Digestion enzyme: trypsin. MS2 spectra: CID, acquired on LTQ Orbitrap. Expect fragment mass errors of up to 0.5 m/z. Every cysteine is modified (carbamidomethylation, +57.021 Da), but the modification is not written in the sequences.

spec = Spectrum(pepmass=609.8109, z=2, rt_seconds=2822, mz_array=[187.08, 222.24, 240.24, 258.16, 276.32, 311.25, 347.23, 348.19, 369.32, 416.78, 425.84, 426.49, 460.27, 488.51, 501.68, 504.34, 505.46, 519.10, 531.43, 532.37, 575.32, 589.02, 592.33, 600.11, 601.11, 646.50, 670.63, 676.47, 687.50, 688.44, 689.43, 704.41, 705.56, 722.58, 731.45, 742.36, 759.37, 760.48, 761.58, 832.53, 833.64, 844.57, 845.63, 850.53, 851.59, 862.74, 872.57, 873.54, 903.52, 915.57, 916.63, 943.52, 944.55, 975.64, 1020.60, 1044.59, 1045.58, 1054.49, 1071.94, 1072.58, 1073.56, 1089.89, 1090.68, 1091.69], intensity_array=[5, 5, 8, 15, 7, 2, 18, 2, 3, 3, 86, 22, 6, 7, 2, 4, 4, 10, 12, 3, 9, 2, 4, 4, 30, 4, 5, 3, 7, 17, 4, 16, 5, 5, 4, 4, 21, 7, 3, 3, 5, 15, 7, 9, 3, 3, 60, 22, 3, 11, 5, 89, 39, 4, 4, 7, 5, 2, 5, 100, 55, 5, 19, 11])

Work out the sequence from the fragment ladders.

The precursor ion (m/z 609.8109, charge 2+) has a neutral mass of 1217.607 Da.

y ions: C-terminus first, starting mass water plus a proton (19.018):
y2 276.32: +257.30 = a gap that may be A + W, or C(+57.02) + P, or E + K/Q, or R + T (this step gives no order)
y3 347.23: +70.91 = A
y4 460.27: +113.04 = L/I
y5 531.43: +71.16 = A
y6 687.50: +156.07 = R
y7 850.53: +163.03 = Y
Spacing between the final y ion and MH+: 368.08 = residues left unassigned

b ions, from the N-terminus, starting at a proton (1.007):
b? 240.24: +239.23 = residues left unassigned
b? 369.32: +129.08 = E
b? 688.44: +319.12 = a gap that may be R + Y (this step gives no order)
b? 759.37: +70.93 = A
b? 872.57: +113.20 = L/I
b? 943.52: +70.95 = A
b? 1072.58: +129.06 = E
MH+ minus water minus the last b ion: 128.02 = K/Q

So far the sequence reads <239.23>EYRALAE(K/Q), with masses in place of the unread parts. Read L as L or I.

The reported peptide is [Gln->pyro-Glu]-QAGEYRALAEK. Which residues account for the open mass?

[Gln->pyro-Glu]-QAG accounts for the 239.23 gap (calc. 239.091).
The peptide's calculated mass is 1217.604 Da.

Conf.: near certain
Peak assignments:
mz,ion
276.32,y2
347.23,y3
460.27,y4
531.43,y5
687.50,y6
850.53,y7
425.84,y7²⁺
519.10,y9²⁺
240.24,b3
369.32,b4
688.44,b6
759.37,b7
872.57,b8
943.52,b9
1072.58,b10
258.16,y2-H2O
832.53,y7-H2O
1090.68,y10-NH3
222.24,b3-H2O
742.36,b7-NH3
1054.49,b10-H2O
504.34,a5
731.45,a7
844.57,a8
915.57,a9
1044.59,a10
601.11,parent-H2O²⁺
689.43,b6 13C
760.48,b7 13C
851.59,y7 13C
873.54,b8 13C
944.55,b9 13C
1073.56,b10 13C
1091.69,y10-NH3 13C